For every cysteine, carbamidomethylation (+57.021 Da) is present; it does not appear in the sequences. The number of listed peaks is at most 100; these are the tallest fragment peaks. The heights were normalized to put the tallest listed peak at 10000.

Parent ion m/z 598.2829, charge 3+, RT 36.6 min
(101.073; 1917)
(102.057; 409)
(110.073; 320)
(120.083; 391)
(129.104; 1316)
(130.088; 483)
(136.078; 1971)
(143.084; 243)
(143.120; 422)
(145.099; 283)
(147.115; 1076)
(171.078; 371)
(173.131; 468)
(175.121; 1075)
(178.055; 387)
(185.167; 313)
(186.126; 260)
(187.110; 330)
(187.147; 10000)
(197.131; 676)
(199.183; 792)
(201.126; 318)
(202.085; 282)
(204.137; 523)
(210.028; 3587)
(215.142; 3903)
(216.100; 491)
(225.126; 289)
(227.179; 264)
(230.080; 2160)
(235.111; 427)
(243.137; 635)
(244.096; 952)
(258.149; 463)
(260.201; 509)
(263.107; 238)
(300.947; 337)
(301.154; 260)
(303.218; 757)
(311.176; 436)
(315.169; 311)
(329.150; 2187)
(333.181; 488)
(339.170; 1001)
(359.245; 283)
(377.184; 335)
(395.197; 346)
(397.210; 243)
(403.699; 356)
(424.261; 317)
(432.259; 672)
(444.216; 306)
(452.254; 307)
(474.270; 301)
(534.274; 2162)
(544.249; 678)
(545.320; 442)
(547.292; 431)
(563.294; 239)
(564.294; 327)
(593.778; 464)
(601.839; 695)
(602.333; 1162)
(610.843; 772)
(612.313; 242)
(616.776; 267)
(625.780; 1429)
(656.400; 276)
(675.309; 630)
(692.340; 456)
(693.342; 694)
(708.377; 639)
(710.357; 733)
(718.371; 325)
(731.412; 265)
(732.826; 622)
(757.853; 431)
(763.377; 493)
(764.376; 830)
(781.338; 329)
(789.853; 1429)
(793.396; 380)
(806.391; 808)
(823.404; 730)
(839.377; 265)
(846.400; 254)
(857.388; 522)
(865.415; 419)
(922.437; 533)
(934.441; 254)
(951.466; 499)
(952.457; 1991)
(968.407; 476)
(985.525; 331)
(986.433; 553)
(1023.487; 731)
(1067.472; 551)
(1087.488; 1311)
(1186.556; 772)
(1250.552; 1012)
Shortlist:
1. TLNDVYTEM[Oxidation]YDEKR [very high]
Elemental formula: C76H117N19O29S
Calculated mass: 1791.7985 Da
Intensity explained: 47%
Cleavages seen: 13 of 13
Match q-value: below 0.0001
Protein's organism: Carnobacterium divergens
Precursor neutral mass: 1791.827 Da
Ion assignments: 175.121 is y1 +R; 303.218 is y2 +K; 432.259 is y3 +E; 547.292 is y4 +D; 710.357 is y5 +Y; 857.388 is y6 +M[Oxidation]; 986.433 is y7 +E; 1087.488 is y8 +T; 544.249 is y8++; 1250.552 is y9 +Y; 625.780 is y9++; 675.309 is y10++ +V; 732.826 is y11++ +D; 789.853 is y12++ +N; 846.400 is y13++ +L; 215.142 is b2 +TL; 444.216 is b4 +ND; 692.340 is y5-H2O; 793.396 is y6-CH4SO; 839.377 is y6-H2O; 922.437 is y7-CH4SO; 1023.487 is y8-CH4SO; 1186.556 is y9-CH4SO; 593.778 is y9-CH4SO++; 616.776 is y9-H2O++; 757.853 is y12-CH4SO++; 781.338 is y12-NH3++; 197.131 is b2-H2O; 311.176 is b3-H2O; 187.147 is a2; 329.150 is internal NDV; 102.057 is immonium E; 136.078 is immonium Y

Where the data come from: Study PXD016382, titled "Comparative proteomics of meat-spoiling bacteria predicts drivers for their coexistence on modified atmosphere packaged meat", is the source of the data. Conditions of this sample: material: bacterial cells; medium: meat simulation medium; time: exponential growth phase. The digest was prepared with trypsin. Recorded with HCD fragmentation (instrument: Q Exactive HF-X).